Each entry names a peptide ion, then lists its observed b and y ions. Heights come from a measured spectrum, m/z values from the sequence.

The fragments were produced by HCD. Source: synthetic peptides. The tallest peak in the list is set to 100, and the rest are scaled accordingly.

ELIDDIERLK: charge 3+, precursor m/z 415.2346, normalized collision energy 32
147.113 [13.0] <y1+>
243.134 [6.0] <b2+>
260.197 [5.0] <y2+>
273.174 [2.0] <y4++>
329.716 [38.0] <y5++>
387.229 [38.0] <y6++>
416.298 [23.0] <y3+>
444.743 [100.0] <y7++>
501.285 [31.0] <y8++>
545.341 [74.0] <y4+>
557.827 [1.0] <y9++>
658.425 [43.0] <y5+>
773.452 [36.0] <y6+>
888.479 [48.0] <y7+>

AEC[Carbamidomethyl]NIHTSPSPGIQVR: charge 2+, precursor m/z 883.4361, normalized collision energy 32
175.119 [15.0] <y1+>
201.087 [6.0] <b2+>
274.187 [5.0] <y2+>
361.118 [15.0] <b3+>
402.246 [8.0] <y3+>
475.161 [25.0] <b4+>
572.352 [2.0] <y5+>
588.245 [24.0] <b5+>
589.817 [28.0] <y11++>
626.275 [3.0] <b12++>
646.359 [3.0] <y12++>
669.404 [25.0] <y6+>
703.381 [5.0] <y13++>
725.304 [32.0] <b6+>
756.436 [5.0] <y7+>
783.396 [21.0] <y14++>
826.351 [23.0] <b7+>
847.918 [3.0] <y15++>
853.489 [84.0] <y8+>
913.383 [14.0] <b8+>
940.521 [87.0] <y9+>
1010.436 [2.0] <b9+>
1041.569 [100.0] <y10+>
1097.468 [7.0] <b10+>
1178.628 [86.0] <y11+>
1251.542 [2.0] <b12+>
1291.712 [6.0] <y12+>
1364.626 [3.0] <b13+>
1405.755 [4.0] <y13+>
1492.685 [3.0] <b14+>
1591.753 [3.0] <b15+>

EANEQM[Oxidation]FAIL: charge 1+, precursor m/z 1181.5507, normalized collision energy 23
572.231 [4.0] <b5+>
610.327 [7.0] <y5+>
719.266 [18.0] <b6+>
738.385 [6.0] <y6+>
866.335 [21.0] <b7+>
867.428 [1.0] <y7+>
937.372 [62.0] <b8+>
981.471 [2.0] <y8+>
1050.456 [100.0] <b9+>

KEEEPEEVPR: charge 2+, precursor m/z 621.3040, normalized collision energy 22
175.119 [2.0] <y1+>
258.145 [17.0] <b2+>
272.172 [22.0] <y2+>
363.693 [3.0] <y6++>
371.240 [27.0] <y3+>
387.187 [18.0] <b3+>
500.283 [13.0] <y4+>
516.230 [54.0] <b4+>
557.257 [8.0] <y9++>
613.283 [99.0] <b5+>
629.325 [3.0] <y5+>
726.378 [100.0] <y6+>
742.325 [12.0] <b6+>
855.421 [22.0] <y7+>
871.368 [16.0] <b7+>
970.436 [13.0] <b8+>
984.463 [53.0] <y8+>
1113.506 [72.0] <y9+>

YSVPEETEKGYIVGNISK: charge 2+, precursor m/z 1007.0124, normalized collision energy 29
234.145 [11.0] <y2+>
251.103 [7.0] <b2+>
347.229 [2.0] <y3+>
461.272 [3.0] <y4+>
518.293 [12.0] <y5+>
617.362 [7.0] <y6+>
719.383 [4.0] <y13++>
730.446 [3.0] <y7+>
783.904 [3.0] <y14++>
832.430 [100.0] <y15++>
881.965 [13.0] <y16++>
925.481 [4.0] <y17++>
950.531 [12.0] <y9+>
1078.625 [7.0] <y10+>
1308.716 [8.0] <y12+>
1437.758 [6.0] <y13+>
1566.801 [3.0] <y14+>
1663.854 [22.0] <y15+>

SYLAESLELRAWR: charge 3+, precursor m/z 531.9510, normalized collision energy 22
251.103 [24.0] <b2+>
364.187 [9.0] <b3+>
435.224 [2.0] <b4+>
472.277 [1.0] <y7++>
515.793 [7.0] <y8++>
580.315 [19.0] <y9++>
615.833 [64.0] <y10++>
672.375 [100.0] <y11++>
753.907 [2.0] <y12++>